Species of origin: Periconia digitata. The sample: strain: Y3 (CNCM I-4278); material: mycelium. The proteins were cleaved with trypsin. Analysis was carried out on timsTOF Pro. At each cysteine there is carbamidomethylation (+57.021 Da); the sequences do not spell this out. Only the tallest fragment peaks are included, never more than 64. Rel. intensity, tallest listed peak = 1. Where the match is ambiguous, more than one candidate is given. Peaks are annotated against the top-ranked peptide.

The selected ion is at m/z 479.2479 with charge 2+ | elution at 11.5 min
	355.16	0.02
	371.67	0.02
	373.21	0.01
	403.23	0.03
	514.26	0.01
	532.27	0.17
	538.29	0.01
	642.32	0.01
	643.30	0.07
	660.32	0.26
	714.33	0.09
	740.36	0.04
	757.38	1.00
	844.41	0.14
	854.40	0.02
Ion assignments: y3 +VER at 403.23 | y4 +E at 532.27 | y5 +Q at 660.32 | y6 +P at 757.38 | y7 +S at 844.41 | y4-H2O at 514.26 | y5-H2O at 642.32
First choice: LSPQEVER, probability 0.99
Modifications: none | Precursor error: -12.0 ppm | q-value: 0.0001 | Protein match: mitochondrial processing peptidase (PDIGIT_LOCUS12868, A0A9W4UPE9) | Position in protein: 428-435 | Observed mass: 956.481 Da | Residues whose order the peaks leave open: V6-R8